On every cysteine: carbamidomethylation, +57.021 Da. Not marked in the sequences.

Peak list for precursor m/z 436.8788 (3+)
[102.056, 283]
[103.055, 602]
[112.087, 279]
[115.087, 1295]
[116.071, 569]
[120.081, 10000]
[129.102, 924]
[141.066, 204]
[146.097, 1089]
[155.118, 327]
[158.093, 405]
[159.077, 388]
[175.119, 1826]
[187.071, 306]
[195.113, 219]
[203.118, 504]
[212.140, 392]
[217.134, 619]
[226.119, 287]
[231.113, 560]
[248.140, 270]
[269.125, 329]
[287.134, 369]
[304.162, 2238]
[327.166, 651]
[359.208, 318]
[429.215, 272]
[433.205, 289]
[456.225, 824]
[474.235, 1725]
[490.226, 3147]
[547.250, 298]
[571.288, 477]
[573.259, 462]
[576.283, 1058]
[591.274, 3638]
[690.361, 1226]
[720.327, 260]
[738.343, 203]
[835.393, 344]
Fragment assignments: 175.12 is y1 +R, 304.16 is y2 +E, 433.21 is y3 +E, 490.23 is y4 +G, 591.27 is y5 +T, 738.34 is y6 +F, 835.39 is y7 +P, 231.11 is b2 +[Delta:H(2)C(2)]-FG, 359.21 is b3 +K, 474.24 is b4 +D, 571.29 is b5 +P, 158.09 is y1-17, 287.13 is y2-17, 573.26 is y5-18, 720.33 is y6-18, 456.23 is b4-18, 146.10 is a1, 203.12 is a2, 141.07 is internal-TG-18, 159.08 is internal-TG, 187.07 is internal-GE, 102.06 is imm(E), 112.09 is imm(R-17), 120.08 is imm(F)
First choice: [Delta:H(2)C(2)]-FGKDPFTGEER
P(correct): 0.90
PTMs: an acetaldehyde adduct on the N-terminus
Calculated mass: 1307.6146 Da
Error: -0.0 ppm
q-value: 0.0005
Source protein: DNA-binding protein (H16_B1248, Q0K1T6)
Protein positions: 118-128
Species: Cupriavidus necator
Order taken from the database: F1-G2

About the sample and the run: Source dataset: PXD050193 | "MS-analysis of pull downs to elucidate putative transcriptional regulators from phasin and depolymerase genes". Taxon: Cupriavidus necator H16. Sample conditions: strain: Re2058/pCB113 (derived from H16); material: promoter pull-down eluate from crude protein extract; medium: mineral salts medium with canola oil and urea; treatment: promoter DNA pull-down. For digestion, trypsin was used. Spectra were acquired on Q Exactive HF. Peaks come from MaxQuant's processed lists, in which most multiply charged fragments are given as 1+.